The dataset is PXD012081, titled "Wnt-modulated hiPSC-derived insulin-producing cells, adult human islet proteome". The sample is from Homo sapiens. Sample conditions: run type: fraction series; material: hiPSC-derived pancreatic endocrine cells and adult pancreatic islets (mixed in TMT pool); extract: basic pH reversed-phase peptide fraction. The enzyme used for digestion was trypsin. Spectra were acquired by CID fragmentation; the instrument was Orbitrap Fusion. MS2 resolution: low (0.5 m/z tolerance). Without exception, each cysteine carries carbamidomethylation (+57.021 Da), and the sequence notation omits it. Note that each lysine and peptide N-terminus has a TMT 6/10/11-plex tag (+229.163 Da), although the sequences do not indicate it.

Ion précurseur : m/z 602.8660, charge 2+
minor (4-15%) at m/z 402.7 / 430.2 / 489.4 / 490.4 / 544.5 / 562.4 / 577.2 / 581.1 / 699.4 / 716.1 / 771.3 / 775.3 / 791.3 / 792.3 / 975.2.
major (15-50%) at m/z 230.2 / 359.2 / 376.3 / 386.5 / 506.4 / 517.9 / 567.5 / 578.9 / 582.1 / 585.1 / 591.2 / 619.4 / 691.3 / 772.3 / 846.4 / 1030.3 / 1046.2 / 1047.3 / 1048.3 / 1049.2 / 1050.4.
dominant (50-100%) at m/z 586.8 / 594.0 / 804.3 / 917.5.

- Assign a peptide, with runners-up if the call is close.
  EAFNLLLR
Probability: 0.99
Competing matches: n/a

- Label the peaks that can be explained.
  b1 (359.2); b2 (430.2); b3 (577.2); prec-H2O++ (594.0); b4 (691.3); y6 (775.3); b5 (804.3); y7 (846.4); b6 (917.5); b7 (1030.3)

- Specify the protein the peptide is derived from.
  Dehydrogenase/reductase SDR family member 13 (DHRS13, Q6UX07), residues 133 to 140.

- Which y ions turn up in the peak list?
  y6 and y7.

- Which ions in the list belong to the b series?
  b1, b2, b3, b4, b5, b6 and b7.

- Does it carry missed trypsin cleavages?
  No missed cleavages.